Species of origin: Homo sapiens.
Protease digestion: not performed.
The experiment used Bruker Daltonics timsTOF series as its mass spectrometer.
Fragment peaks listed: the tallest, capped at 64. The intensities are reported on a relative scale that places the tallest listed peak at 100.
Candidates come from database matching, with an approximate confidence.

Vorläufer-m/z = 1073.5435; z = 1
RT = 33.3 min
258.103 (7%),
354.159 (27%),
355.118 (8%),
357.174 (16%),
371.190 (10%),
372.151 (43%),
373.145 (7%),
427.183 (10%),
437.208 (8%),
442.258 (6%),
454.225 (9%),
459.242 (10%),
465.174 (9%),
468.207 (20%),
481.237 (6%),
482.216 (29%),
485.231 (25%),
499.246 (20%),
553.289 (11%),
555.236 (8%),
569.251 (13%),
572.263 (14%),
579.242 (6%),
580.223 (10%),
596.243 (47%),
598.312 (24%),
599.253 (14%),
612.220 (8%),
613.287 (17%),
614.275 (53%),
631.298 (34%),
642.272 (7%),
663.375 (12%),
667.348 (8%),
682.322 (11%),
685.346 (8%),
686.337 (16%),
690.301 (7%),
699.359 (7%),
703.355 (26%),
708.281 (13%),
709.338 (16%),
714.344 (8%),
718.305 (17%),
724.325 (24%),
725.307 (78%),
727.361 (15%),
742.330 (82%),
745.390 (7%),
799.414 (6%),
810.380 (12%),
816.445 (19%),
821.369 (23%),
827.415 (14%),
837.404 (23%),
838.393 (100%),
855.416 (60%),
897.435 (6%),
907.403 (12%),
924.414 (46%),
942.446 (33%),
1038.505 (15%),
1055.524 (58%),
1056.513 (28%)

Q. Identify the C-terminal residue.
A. Leucine or isoleucine, i.e. L/I.

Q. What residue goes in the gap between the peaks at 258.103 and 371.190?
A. They sit 113.087 apart, and that matches leucine or isoleucine (L/I) (residue mass 113.084).

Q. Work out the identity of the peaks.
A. y6+ 703.355; y7+ 816.445; b2+ 258.103; b3+ 371.190; b4+ 499.246; b5+ 614.275; b6+ 742.330; b7+ 855.416; b8+ 942.446; y4-H2O+ 442.258; y6-H2O+ 685.346; y6-NH3+ 686.337; y7-NH3+ 799.414; b4-H2O+ 481.237; b4-NH3+ 482.216; b6-H2O+ 724.325; b6-NH3+ 725.307; b7-H2O+ 837.404; b7-NH3+ 838.393; a6+ 714.344; a7+ 827.415; p-H2O+ 1055.524; p-NH3+ 1056.513; internal-IQD 357.174; internal-QDQ 372.151; internal-IQDQ 485.231

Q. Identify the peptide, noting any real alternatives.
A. QEIQDQLSL
Conf.: almost certain
Next best: n/a

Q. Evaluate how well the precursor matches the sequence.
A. Using the theoretical m/z of 1073.5473, one obtains an error of -3.6 ppm.

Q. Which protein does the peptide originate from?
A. Interferon-induced GTP-binding protein Mx1 (MX1, P20591), residues 284 to 292.

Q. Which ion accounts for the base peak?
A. Assignment for m/z 838.393: b7-NH3+, i.e. the first 7 residues (QEIQDQL), charge 1+ after loss of ammonia.